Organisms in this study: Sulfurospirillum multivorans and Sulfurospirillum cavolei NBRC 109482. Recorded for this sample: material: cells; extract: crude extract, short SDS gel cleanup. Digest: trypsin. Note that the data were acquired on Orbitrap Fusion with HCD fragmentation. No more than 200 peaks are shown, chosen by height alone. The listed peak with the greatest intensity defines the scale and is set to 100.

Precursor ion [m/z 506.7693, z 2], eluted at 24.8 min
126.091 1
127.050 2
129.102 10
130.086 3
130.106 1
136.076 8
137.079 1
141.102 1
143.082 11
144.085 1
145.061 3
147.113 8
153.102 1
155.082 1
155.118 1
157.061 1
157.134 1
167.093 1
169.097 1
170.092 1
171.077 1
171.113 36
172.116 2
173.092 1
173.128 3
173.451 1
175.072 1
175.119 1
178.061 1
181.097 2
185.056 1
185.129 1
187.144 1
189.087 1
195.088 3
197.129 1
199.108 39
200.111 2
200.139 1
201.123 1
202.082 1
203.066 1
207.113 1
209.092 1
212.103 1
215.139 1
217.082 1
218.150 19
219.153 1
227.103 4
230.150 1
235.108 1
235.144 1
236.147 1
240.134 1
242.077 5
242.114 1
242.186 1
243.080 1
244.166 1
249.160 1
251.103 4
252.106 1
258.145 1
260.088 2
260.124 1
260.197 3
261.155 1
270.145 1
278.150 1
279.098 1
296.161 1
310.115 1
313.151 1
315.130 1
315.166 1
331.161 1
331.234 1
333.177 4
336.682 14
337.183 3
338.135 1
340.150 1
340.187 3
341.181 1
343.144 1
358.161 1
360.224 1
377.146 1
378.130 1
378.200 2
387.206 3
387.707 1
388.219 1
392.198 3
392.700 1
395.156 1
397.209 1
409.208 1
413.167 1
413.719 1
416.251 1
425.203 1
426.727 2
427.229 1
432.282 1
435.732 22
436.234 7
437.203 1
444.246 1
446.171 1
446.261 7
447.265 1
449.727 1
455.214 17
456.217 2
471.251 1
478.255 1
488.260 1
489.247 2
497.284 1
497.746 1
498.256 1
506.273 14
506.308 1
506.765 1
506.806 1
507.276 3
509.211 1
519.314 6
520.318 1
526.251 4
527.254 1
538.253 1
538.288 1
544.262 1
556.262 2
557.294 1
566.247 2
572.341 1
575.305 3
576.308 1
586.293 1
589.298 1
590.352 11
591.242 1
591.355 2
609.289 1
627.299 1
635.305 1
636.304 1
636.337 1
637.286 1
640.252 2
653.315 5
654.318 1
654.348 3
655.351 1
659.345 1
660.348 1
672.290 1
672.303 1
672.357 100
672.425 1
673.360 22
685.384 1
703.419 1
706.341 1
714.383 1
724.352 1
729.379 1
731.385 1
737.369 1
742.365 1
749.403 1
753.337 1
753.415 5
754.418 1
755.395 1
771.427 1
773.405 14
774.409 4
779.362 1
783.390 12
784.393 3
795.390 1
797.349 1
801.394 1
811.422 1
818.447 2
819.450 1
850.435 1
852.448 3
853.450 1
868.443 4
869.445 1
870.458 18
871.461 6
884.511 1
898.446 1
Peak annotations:
- y(1) +K, 147.113
- y(2) +L, 260.197
- y(6), 703.419
- y(7) +D, 818.447
- y(8) 2+ +H, 478.255
- b(2) +GH, 195.088
- b(3) +D, 310.115
- b(5) +AQ, 509.211
- b(6) +M, 640.252
- b(7) +I, 753.337
- y(1)-H2O, 129.102
- y(1)-NH3, 130.086
- y(2)-H2O, 242.186
- b(8)-NH3 2+, 425.203
- a(2), 167.093
- precursor-NH3 2+, 498.256
- precursor 2+, 506.765
- y(1)-H2O iso1, 130.106
- y(7) iso1, 819.450
Peptide call: GHDAQMILK
Estimated probability: 90%
Calculated mass: 1011.5172 Da
Error: +6.8 ppm
Intensity explained: 7%